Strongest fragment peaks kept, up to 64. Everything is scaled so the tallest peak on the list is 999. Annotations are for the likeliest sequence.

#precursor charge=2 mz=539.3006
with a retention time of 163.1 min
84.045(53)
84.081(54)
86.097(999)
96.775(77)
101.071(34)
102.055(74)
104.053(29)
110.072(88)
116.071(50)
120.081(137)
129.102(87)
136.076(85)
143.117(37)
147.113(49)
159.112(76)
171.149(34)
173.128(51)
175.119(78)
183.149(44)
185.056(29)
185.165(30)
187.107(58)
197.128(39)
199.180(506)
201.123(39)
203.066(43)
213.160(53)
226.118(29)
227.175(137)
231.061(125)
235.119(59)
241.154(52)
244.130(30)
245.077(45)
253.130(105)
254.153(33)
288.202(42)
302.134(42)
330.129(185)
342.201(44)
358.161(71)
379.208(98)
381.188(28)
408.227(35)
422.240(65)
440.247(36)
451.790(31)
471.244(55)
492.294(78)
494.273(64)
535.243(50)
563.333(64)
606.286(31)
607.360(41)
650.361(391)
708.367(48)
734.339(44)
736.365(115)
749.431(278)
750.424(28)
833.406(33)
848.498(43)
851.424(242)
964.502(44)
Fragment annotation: y1 at 116.071, y2 at 253.130, y3 at 381.188, y4 at 494.273, y5 at 607.360, y7 at 851.424, y8 at 964.502, b2 at 227.175, b3 at 342.201, b4 at 471.244, y2-H2O at 235.119, y7-H2O at 833.406, a2 at 199.180, int. DE at 245.077, int. LDE at 358.161, int. LQH at 379.208, int. LLQH at 492.294, imm E-H2O at 84.045, imm L/I at 86.097, imm Q at 101.071, imm E at 102.055, imm H at 110.072
First choice: LLDELLQHP - confident, 99%
Modifications: none; Formula: C49H80N12O15; Theoretical neutral mass: 1076.5866 Da; Mass error: +0.0 ppm; Explained intensity: 50%; Bonds covered: 8 of 8; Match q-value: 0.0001; Precursor neutral mass: 1076.587 Da

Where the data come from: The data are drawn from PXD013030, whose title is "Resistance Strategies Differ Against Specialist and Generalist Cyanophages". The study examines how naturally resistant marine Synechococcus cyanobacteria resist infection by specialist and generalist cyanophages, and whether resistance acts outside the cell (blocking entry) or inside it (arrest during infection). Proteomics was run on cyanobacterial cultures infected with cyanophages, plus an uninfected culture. Experimental condition: organism: Synechococcus; treatment: cyanophage infection. Proteolysis was carried out with trypsin. The instrument was Q Exactive, and the fragmentation method was HCD.